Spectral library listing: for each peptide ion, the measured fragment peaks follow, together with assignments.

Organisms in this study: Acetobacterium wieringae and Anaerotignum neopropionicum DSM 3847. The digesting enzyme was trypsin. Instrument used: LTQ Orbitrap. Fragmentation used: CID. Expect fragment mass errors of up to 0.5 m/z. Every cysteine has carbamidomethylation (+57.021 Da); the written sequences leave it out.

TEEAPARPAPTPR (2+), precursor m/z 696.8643
```
203.30 2 <a2>
230.97 4
255.15 3 <y2-NH3>
272.28 4 <y2>
308.33 3
360.04 3 <b3>
453.37 2
459.92 2
470.35 3 <y4>
473.61 4
481.79 5
495.42 11
508.56 12 <y10-H2O++>
509.49 3
517.57 100 <y10++>
525.70 2
560.12 7
573.09 10 <y11-H2O++>
581.83 51 <y11++>
582.57 9
589.23 2
594.53 2
638.53 31 <y6>
639.52 8 <y6 M+1>
644.40 4
648.58 3
653.04 2
657.07 5
664.38 5
665.72 3
666.53 4
670.55 4
674.92 61
675.56 42
677.59 2
678.81 5
679.53 4
687.82 39 <parent-H2O++>
688.53 20
689.46 2
755.34 8 <b7>
756.33 3 <b7 M+1>
777.68 2
808.33 2
878.90 2
884.71 3
895.67 3
901.83 9
902.55 8
903.56 4
923.59 5 <b9>
924.65 3 <b9 M+1>
945.56 18 <y9-NH3>
946.58 5 <y9-NH3 M+1>
1016.55 3 <y10-NH3>
1077.53 4
1102.46 3
1103.69 3 <b11-H2O>
1106.60 2
1121.51 7 <b11>
1145.46 3
1157.14 2
1236.65 3
1237.64 3
```
How sure: 99%